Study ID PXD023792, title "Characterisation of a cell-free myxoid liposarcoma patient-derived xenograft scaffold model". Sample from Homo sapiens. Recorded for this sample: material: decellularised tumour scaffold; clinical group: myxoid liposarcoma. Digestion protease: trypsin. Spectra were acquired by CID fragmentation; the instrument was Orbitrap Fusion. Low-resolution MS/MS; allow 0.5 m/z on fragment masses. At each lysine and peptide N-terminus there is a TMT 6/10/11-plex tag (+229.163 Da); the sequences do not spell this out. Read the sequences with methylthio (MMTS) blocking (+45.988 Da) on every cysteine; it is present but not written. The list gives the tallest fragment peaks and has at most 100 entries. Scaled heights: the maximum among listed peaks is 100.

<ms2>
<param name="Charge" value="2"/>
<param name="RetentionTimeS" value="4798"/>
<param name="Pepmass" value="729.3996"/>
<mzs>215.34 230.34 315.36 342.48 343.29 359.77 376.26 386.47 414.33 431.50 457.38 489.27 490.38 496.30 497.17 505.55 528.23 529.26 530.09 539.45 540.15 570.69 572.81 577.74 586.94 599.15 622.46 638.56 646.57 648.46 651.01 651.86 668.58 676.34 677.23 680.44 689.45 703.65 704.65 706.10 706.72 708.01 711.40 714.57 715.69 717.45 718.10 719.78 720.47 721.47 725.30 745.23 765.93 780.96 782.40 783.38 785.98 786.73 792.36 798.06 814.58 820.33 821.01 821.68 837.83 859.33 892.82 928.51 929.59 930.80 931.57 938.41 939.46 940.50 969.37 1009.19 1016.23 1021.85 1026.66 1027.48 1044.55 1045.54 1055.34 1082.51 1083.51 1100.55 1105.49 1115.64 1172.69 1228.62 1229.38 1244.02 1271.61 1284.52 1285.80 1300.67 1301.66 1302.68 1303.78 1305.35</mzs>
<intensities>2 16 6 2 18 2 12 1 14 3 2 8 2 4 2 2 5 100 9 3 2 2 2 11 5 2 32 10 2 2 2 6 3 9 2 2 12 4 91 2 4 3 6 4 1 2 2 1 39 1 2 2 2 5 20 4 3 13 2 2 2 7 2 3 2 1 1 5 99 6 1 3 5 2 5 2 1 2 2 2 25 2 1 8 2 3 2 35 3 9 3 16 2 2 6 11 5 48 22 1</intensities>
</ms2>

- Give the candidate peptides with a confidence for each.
  LADFGSCLK
Match confidence: 0.99

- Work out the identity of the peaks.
  376.26 y1 | 489.27 y2 | 638.56 y3 | 782.40 y5 | 929.59 y6 | 1044.55 y7 | 1115.64 y8 | 343.29 b1 | 414.33 b2 | 529.26 b3 | 676.34 b4 | 820.33 b6 | 969.37 b7 | 1082.51 b8 | 315.36 a1 | 720.47 parent-H2O++ | 490.38 y2 isotope | 530.09 b3 isotope | 677.23 b4 isotope | 783.38 y5 isotope | 1045.54 y7 isotope | 1083.51 b8 isotope

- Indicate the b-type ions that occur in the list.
  b1, b2, b3, b4, b6, b7 and b8.

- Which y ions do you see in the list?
  y1, y2, y3, y5, y6, y7 and y8.

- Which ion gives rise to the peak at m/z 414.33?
  For m/z 414.33, the assignment is b2: the first 2 residues (LA), charge 1+.

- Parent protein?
  Myotonin-protein kinase (DMPK, Q09013), residues 211 to 219 (not unique: other genes encoding it, 2).